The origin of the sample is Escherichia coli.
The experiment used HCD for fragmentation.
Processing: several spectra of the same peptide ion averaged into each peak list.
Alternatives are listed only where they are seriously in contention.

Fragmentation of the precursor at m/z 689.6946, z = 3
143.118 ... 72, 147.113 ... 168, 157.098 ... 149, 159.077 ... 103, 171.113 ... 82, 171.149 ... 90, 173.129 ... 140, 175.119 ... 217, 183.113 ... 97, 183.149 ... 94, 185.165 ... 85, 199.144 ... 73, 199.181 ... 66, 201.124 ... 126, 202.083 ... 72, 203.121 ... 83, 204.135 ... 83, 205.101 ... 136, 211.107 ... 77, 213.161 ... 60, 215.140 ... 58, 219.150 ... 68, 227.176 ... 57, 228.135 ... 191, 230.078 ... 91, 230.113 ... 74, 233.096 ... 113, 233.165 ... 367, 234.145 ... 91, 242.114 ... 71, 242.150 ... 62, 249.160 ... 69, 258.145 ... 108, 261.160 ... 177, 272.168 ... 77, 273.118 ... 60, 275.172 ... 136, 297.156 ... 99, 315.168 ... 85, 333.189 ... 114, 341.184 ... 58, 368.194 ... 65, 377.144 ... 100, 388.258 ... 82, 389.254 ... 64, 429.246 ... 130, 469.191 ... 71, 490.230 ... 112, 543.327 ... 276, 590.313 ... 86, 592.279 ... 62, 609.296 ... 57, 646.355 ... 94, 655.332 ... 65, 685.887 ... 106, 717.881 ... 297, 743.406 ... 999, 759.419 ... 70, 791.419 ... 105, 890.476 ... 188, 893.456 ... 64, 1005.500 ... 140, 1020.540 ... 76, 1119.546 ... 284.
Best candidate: LNSAVF(deam)PGGQGGPLM(ox)HVIAGK, probability 0.90
Elemental formula: C92H147N25O27S; Theoretical neutral mass: 2066.0619 Da; Cleavages seen: 7 of 20; Order taken from the database: L1-N2, A4-F6, P7-V17
Annotated peaks:
m/z 147.113: y1
m/z 204.135: y2
m/z 211.107: b2-NH3
m/z 228.135: b2
m/z 258.145: y3-NH3
m/z 275.172: y3
m/z 297.156: b3-H2O
m/z 315.168: b3
m/z 368.194: b4-H2O
m/z 388.258: y4
m/z 685.887: y15-CH4SO²⁺
m/z 717.881: y15²⁺